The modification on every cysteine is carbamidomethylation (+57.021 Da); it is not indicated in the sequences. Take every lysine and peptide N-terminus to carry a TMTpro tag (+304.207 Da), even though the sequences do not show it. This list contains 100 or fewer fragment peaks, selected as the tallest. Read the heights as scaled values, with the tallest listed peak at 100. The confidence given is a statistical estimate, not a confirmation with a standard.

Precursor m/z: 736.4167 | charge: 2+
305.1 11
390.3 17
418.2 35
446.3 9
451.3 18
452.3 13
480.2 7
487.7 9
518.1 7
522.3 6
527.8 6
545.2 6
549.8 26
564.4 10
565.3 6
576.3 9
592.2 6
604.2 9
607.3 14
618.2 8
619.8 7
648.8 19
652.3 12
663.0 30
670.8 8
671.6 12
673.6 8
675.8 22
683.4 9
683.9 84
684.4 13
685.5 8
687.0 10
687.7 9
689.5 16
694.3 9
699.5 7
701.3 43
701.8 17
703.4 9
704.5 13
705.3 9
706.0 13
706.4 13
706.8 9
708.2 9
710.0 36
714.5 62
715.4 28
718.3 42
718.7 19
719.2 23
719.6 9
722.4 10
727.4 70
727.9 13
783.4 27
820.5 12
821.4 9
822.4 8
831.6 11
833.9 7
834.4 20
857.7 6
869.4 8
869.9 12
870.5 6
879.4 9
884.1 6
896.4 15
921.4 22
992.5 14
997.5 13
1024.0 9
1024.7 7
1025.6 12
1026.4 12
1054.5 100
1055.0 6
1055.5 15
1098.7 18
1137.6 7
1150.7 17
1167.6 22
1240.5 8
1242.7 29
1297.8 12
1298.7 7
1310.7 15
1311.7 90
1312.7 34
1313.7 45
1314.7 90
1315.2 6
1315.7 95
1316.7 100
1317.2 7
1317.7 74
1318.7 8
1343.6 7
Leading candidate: LGTLMTAGTFR (near certain, 99%)
Theoretical neutral mass: 1470.8189 Da; Precursor neutral mass: 1470.819 Da
Fragment assignments: {"480.2": "y4", "652.3": "y6", "783.4": "y7", "896.4": "y8", "997.5": "y9", "1054.5": "y10", "527.8": "y10(2+)", "418.2": "b1", "576.3": "b3", "689.5": "b4", "820.5": "b5", "921.4": "b6", "992.5": "b7", "1150.7": "b9", "1297.8": "b10", "305.1": "y2-17", "390.3": "a1", "727.4": "p-18(2+)", "1298.7": "b10 isotope"}

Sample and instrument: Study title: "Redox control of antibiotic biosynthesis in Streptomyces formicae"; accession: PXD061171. Origin (species): Streptomyces formicae. Sample conditions: material: whole-cell biomass; medium: SFM agar; time: 5 days growth. enzyme=trypsin. Instrument: Orbitrap Eclipse (fragmentation by CID). Low-resolution MS/MS; allow 0.5 m/z on fragment masses.